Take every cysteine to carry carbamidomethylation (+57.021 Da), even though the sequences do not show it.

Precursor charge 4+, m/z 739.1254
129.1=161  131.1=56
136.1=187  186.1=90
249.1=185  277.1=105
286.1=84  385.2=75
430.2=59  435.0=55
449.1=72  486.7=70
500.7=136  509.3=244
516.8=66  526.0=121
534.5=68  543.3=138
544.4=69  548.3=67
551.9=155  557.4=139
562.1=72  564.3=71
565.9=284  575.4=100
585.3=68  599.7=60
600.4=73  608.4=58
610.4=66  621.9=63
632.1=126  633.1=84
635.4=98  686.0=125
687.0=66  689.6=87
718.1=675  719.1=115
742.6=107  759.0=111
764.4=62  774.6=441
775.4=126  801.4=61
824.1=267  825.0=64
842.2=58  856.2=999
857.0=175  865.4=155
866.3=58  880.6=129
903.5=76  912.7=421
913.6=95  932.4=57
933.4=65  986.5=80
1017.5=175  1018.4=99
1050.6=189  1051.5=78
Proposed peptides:
- SANCLKNDNIIYIGDLVGKTEAEM(+15.99)LR (0.99)
Modifications: oxidation on M24; Elemental formula: C125H209N35O43S2; Error: +1.4 ppm; Explained intensity: 53%; Bond coverage: 13 of 25; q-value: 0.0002; From protein: DNA-directed RNA polymerase subunit alpha (rpoA, A0ABU5LQ60); Protein positions: 281-306; Neutral mass: 2952.472 Da; Residues whose order the peaks leave open: S1-N9, G18-K19, E23-R26
Fragment annotation:
131.1  a2
136.1  Imm-Y
509.3  b9^2+
526.0  y9^2+
564.3  y4
565.9  b10^2+
575.4  y10^2+
632.1  y11^2+
635.4  y5
689.6  y12^2+
718.1  y13^2+
764.4  y6
774.6  y14^2+
856.2  y15^2+
865.4  y7
866.3  y7 M+1
912.7  y16^2+
1017.5  b9
1018.4  b9 M+1
1050.6  y9
1051.5  y9 M+1

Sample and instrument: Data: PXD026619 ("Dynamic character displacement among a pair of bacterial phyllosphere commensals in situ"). Organisms in this study: Rhizobium sp. Leaf68 and Sphingomonas sp. Leaf257. Proteins were digested with trypsin. Acquisition: HCD on Orbitrap Fusion. Fragment masses are of low resolution, good to about 0.5 m/z.